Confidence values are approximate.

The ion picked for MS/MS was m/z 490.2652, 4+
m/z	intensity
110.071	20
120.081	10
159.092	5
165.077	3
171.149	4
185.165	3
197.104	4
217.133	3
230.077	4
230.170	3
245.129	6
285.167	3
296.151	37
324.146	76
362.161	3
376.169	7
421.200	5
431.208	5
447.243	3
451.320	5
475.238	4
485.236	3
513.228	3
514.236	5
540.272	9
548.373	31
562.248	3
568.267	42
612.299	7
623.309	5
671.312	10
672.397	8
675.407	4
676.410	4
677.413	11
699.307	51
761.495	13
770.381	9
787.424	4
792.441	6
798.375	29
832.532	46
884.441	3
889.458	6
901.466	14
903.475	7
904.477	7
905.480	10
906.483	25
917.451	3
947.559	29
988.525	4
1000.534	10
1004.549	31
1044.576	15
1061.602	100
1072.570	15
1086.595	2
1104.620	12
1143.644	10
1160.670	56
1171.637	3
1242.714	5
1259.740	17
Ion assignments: y1 at 451.320 | y2 at 548.373 | y4 at 761.495 | y5 at 832.532 | y6 at 947.559 | y7 at 1061.602 | y8 at 1160.670 | y9 at 1259.740 | b2 at 324.146 | b3 at 421.200 | b4 at 568.267 | b5 at 699.307 | b6 at 798.375 | y7-NH3 at 1044.576 | y8-NH3 at 1143.644 | y9-NH3 at 1242.714 | a2 at 296.151 | a4 at 540.272 | a5 at 671.312 | a6 at 770.381 | int. PF-CO at 217.133 | int. ND at 230.077 | int. PF at 245.129 | int. AGR at 285.167 | int. PFM at 376.169 | int. WPF at 431.208 | int. PFMV at 475.238 | int. WPFM at 562.248 | immonium H at 110.071 | immonium F at 120.081 | immonium W at 159.092
Sequence: HWPFMVVNDAGRPK[+304.2071] (confidence 0.99)
PTMs: a TMTpro tag on K14 | Elemental formula: C84[13C]7H137N23[15N]2O21S | Precursor mass error: -0.0 ppm | Intensity explained: 74% | Bonds covered: 11 of 13 | Stretches of unproven order: H1-W2, G11-R12

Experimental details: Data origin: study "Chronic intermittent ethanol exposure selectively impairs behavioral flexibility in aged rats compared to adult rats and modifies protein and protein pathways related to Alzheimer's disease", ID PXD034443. The sample is from Rattus norvegicus. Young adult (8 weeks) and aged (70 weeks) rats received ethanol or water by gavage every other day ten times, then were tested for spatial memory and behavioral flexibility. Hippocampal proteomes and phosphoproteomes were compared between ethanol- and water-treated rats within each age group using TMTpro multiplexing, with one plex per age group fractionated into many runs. The sample: material: hippocampus; time: young adult (8 weeks old at start); tmt mix: ethanol gavage and water gavage rats; fraction: 11. Digested with trypsin. MS instrument: Q Exactive HF.